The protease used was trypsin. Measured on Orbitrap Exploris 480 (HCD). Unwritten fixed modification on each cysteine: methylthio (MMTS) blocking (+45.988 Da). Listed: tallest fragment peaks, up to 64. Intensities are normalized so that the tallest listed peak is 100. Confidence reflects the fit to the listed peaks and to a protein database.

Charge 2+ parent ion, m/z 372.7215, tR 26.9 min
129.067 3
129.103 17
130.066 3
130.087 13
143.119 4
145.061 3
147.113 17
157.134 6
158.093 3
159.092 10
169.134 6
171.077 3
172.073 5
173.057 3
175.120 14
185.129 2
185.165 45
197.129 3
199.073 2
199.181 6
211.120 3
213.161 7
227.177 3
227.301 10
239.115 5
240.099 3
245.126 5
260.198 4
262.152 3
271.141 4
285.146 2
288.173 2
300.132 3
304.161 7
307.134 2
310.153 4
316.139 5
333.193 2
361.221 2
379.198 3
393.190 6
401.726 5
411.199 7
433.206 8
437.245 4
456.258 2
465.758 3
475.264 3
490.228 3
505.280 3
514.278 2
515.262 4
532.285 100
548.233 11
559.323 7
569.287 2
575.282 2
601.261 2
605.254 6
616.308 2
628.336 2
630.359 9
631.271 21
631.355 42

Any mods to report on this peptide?
Negative.

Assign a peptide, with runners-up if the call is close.
IVGNVSR
Estimated confidence: 99%

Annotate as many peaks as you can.
ion	m/z
y1-NH3	158.093
GN internal	172.073
y1	175.120
a2	185.165
b2	213.161
y2-NH3	245.126
y2	262.152
VGN internal	271.141
y3	361.221
y4	475.264
y5-H2O	514.278
y5-NH3	515.262
y5	532.285
y6	631.355

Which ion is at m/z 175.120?
For m/z 175.120, the assignment is y1: the last residue (R), charge 1+.

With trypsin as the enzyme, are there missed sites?
No, none.

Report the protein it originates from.
Transcription regulator (NOT1, F4HVV6), residues 322 to 328; the same sequence is also encoded elsewhere (other genes: 4).